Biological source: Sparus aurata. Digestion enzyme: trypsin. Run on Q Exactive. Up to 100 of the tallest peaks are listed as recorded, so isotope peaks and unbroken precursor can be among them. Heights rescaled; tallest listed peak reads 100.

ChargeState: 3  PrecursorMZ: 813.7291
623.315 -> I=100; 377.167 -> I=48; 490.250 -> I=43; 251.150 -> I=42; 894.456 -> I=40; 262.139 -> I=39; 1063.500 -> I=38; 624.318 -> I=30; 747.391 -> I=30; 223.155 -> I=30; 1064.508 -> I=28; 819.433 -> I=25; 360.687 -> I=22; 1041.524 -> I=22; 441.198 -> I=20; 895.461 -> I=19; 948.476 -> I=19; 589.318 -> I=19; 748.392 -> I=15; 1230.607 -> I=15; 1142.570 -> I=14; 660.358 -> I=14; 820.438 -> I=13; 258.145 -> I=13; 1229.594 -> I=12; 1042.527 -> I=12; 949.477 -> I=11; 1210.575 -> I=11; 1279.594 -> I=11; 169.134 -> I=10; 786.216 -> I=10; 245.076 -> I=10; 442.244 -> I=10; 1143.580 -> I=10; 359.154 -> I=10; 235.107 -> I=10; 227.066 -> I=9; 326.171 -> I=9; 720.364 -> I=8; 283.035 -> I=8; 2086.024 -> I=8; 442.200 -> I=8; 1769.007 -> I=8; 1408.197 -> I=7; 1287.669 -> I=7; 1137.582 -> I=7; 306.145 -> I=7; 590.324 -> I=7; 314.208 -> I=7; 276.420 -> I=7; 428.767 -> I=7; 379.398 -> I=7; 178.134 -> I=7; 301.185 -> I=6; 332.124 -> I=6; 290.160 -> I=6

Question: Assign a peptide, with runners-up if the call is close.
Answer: HITVGDPVEDFSTFFSAVIDDK
Confidence: 0.99

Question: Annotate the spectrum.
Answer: b6 623.315 | y3 377.167 | y4 490.250 | b2 251.150 | y8 894.456 | y2 262.139 | b10 1063.500 | b6 isotope 624.318 | y7 747.391 | a2 223.155 | b10 isotope 1064.508 | b8 819.433 | b7^2+ 360.687 | y9 1041.524 | internal DPVE 441.198 | y8 isotope 895.461 | b9 948.476 | y5 589.318 | y7 isotope 748.392 | y11 isotope 1230.607 | y10 1142.570 | y6 660.358 | b8 isotope 820.438 | internal TVG 258.145 | y11 1229.594 | y9 isotope 1042.527 | b9 isotope 949.477 | b11 1210.575 | b12-H2O 1279.594 | internal ED 245.076 | y10 isotope 1143.580 | y3-H2O 359.154 | internal FS 235.107 | internal ED-H2O 227.066 | internal PVE 326.171 | b7 720.364 | internal DPVE isotope 442.200 | internal FSA 306.145 | y5 isotope 590.324 | internal ITV 314.208

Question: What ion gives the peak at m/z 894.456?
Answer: The ion observed at m/z 894.456 is y8. It represents the last 8 residues (FSAVIDDK), charge 1+.

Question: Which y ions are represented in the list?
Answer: y2, y3, y4, y5, y6, y7, y8, y9, y10 and y11.

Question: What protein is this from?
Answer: L-glutamate gamma-semialdehyde dehydrogenase (ALDH4A1, A0A671VPN3), residues 155 to 176.